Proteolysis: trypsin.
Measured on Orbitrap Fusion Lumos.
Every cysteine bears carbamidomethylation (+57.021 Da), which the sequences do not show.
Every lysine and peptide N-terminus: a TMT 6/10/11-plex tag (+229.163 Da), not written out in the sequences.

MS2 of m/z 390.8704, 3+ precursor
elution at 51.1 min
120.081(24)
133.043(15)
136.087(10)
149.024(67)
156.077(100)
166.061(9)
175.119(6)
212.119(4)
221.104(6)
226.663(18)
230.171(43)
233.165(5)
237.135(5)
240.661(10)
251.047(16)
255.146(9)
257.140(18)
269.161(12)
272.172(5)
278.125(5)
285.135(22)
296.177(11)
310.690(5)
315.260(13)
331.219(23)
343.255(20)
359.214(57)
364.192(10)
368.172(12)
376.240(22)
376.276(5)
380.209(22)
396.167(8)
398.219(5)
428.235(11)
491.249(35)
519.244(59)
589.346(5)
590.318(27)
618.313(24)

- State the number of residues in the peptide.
  7 residues long.

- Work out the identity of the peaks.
  imm F at 120.081, imm C(cam) at 133.043, y1 at 156.077, intact tag at 230.171, internal VH at 237.135, internal HF-CO at 257.140, y2 at 269.161, internal HF at 285.135, a1 at 331.219, b1 at 359.214, y3-H2O at 398.219, a2 at 491.249, b2 at 519.244, a3 at 590.318, b3 at 618.313

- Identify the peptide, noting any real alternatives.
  {"ECVHFIH": "highly likely, 95%"}

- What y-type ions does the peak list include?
  y1 and y2.